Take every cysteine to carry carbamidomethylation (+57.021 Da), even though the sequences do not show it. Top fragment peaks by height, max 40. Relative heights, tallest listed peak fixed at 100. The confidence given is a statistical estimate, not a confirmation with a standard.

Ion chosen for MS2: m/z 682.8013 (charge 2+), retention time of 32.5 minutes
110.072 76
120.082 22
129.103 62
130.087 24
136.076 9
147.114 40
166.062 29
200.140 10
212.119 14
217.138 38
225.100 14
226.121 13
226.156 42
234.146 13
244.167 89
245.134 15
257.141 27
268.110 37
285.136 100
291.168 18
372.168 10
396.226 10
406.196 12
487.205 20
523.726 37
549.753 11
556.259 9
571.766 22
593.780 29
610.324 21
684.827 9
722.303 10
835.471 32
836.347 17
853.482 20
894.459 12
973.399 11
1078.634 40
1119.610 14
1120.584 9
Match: MLFHNSNDDGSK (99%)
Modified residues: none
Elemental formula: C56H85N17O21S
Precursor mass error: +3.9 ppm
Explained intensity: 36%
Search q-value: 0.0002
Source protein: Nuclear control of ATPase protein 2 (CAALFM_C303510CA, A0A1D8PJP3)
Position in protein: 197-208
Observed mass: 1363.588 Da
Interpreted peaks: Imm-H (110.07), y1-H2O (129.10), y1 (147.11), a2 (217.14), y1-NH3 (130.09), Imm-F (120.08), y9++ (487.21), y3 (291.17), y8 (836.35), b2 (245.13), y2 (234.15), y4 (406.20), y9 (973.40), y7 (722.30)

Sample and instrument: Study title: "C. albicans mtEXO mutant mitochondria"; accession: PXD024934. The sample originates from Candida albicans. The sample: material: isolated mitochondria; extract: FASP trypsin digest. The enzyme used for digestion was trypsin. The measurements used LTQ Orbitrap Elite as the mass spectrometer and HCD for fragmentation.